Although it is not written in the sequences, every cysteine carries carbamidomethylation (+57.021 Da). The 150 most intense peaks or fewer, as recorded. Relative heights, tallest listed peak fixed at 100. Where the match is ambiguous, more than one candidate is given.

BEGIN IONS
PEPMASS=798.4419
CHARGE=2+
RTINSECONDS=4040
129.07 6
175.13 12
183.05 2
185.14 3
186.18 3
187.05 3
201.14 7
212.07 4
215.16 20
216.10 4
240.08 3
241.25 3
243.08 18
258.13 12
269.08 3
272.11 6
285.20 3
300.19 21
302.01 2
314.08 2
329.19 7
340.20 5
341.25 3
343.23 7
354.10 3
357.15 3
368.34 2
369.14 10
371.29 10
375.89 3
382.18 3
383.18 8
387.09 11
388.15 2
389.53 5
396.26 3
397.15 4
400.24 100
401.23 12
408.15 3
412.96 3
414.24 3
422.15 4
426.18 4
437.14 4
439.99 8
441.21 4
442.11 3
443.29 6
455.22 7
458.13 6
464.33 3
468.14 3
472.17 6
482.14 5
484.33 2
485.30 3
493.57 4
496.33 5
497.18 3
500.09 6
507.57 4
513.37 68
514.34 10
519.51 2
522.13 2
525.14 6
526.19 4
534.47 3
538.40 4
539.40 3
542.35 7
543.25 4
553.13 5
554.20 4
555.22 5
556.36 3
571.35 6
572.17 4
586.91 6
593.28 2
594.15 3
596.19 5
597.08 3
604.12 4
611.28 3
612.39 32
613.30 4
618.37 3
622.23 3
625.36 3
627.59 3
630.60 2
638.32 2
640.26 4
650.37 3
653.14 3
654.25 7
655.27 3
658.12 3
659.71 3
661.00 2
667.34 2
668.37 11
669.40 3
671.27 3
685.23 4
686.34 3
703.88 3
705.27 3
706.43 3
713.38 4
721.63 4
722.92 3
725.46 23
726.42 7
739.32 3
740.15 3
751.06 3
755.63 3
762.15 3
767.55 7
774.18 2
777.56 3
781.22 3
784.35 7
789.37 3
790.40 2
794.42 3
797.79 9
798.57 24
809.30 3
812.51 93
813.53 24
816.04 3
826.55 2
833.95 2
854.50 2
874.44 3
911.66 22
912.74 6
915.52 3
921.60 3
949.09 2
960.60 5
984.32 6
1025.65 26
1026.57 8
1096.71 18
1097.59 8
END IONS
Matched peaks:
m/z 175.13: y1
m/z 400.24: y3
m/z 513.37: y4
m/z 612.39: y5
m/z 725.46: y6
m/z 812.51: y7
m/z 911.66: y8
m/z 1025.65: y9
m/z 1096.71: y10
m/z 243.08: b2
m/z 300.19: b3
m/z 371.29: b4
m/z 571.35: b6
m/z 784.35: b8
m/z 285.20: y2-H2O
m/z 383.18: y3-NH3
m/z 496.33: y4-NH3
m/z 667.34: b7-H2O
m/z 215.16: a2
m/z 343.23: a4
m/z 668.37: b7-NH3 or y13-H2O++
m/z 401.23: y3 13C
m/z 514.34: y4 13C
m/z 613.30: y5 13C
m/z 726.42: y6 13C
m/z 813.53: y7 13C
m/z 912.74: y8 13C
m/z 1026.57: y9 13C
m/z 1097.59: y10 13C
Call: IEGAEANVSLVLPQR
P(correct): 99%
Chemical formula: C69H118N20O23; Intensity explained: 55%; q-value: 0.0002; Neutral mass: 1594.869 Da

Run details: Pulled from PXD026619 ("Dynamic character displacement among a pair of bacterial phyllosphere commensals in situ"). Organisms in this study: Rhizobium sp. Leaf68 and Sphingomonas sp. Leaf257. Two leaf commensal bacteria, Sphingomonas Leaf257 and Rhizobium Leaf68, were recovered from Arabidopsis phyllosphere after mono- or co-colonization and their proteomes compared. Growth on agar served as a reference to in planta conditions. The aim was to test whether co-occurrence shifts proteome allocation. Cell pellets lysed in urea with sonication, reduced, alkylated, trypsin digested, C18 desalted; analysed by nanoUPLC on Orbitrap Fusion Tribrid, 3% ACN/0.1% FA resolubilization. Cleaved with trypsin. Fragment spectra were generated by HCD and measured on Orbitrap Fusion. Fragment m/z values are accurate only to about 0.5.